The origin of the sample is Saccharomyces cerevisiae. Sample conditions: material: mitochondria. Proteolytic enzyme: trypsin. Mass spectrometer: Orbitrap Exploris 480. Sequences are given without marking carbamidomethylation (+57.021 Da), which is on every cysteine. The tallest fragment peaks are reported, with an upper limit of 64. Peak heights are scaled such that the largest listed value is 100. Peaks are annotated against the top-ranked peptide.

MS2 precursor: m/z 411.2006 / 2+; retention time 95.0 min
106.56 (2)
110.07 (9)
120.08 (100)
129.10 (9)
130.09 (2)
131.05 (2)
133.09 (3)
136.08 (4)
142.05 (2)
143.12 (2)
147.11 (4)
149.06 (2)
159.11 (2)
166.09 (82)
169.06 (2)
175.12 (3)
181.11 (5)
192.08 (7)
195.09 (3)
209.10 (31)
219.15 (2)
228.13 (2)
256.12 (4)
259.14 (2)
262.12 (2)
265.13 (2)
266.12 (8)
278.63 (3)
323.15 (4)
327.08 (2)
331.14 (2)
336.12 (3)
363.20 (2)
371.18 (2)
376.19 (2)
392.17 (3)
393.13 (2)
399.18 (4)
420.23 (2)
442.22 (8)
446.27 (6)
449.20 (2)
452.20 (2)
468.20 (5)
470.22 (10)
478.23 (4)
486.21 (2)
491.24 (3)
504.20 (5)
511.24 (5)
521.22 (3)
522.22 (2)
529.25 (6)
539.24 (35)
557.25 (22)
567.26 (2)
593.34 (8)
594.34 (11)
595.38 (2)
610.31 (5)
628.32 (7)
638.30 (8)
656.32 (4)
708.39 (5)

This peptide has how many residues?
The peptide is 8 residues long.

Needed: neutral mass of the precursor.
By the relation M = (m/z − 1.00728) × 2, M is 820.387 Da.

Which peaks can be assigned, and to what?
mz,ion
110.07,H immonium
120.08,F immonium
166.09,y1
181.11,a2
195.09,HG internal
209.10,b2
262.12,GGF internal
266.12,b3
323.15,b4
399.18,HGGF internal
442.22,a5
452.20,b5-H2O
470.22,b5
529.25,a6
539.24,b6-H2O
557.25,b6
628.32,a7
638.30,b7-H2O
656.32,b7

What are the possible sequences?
AHGGFSVF (98%)

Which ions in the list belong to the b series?
b2, b3, b4, b5, b6 and b7.

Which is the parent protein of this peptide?
ATP synthase subunit beta, mitochondrial (ATP2, P00830), residues 210 to 217.